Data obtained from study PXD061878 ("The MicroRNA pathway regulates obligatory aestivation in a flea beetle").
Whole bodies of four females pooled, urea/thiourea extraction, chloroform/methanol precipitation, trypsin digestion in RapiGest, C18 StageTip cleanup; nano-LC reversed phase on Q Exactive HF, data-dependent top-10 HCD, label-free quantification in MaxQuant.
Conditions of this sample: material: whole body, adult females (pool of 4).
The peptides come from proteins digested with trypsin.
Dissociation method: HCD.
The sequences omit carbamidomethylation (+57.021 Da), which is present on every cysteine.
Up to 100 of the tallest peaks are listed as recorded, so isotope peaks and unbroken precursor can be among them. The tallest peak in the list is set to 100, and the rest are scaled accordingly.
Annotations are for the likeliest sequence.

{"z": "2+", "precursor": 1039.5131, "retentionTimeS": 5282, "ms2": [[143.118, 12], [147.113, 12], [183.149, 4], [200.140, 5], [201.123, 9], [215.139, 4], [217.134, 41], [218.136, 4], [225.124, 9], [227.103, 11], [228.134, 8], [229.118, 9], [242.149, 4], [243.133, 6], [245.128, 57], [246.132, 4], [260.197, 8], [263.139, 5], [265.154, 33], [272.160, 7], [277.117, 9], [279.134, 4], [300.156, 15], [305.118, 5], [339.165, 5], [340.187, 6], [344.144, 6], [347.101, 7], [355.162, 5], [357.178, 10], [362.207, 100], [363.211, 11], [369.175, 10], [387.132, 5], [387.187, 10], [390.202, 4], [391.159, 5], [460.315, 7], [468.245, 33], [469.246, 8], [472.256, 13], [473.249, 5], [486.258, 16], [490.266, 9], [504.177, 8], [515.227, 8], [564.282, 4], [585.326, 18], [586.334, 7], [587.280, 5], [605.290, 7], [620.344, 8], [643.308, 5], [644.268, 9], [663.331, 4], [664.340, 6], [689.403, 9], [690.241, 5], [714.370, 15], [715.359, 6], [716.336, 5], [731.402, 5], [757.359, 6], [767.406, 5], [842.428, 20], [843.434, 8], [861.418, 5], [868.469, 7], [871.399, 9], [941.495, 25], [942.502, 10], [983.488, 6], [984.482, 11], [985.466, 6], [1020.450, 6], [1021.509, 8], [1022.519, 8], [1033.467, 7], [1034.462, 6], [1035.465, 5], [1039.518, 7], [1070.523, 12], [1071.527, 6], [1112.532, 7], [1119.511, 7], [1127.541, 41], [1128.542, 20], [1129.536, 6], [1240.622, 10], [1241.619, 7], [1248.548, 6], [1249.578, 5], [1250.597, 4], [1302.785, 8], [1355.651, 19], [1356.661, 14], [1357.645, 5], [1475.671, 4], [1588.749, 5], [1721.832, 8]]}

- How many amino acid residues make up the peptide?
  Number of residues: 18.

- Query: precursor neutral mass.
  The m/z less the proton mass (1.00728), all multiplied by 2, is 2077.012 Da.

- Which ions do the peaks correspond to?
  y2 at 265.15; b2 at 277.12; int(AVE) at 300.16; int(ELN-H2O) at 339.17; int(ELN) at 357.18; y3 at 362.21; y3 M+1 at 363.21; int(SAVE) at 387.19; b3 at 390.20; y4-H2O at 472.26; y4 at 490.27; int(PCSAV) at 515.23; b5-H2O at 587.28; b5 at 605.29; int(PCSAVE) at 644.27; y8-H2O at 941.50; y8-H2O M+1 at 942.50; b9 at 1020.45; p++ at 1039.52; b10 at 1119.51; b11 at 1248.55; b13 at 1475.67; b14 at 1588.75

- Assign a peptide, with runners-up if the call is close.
  #1 FELTNPCSAVELNIQPFV - high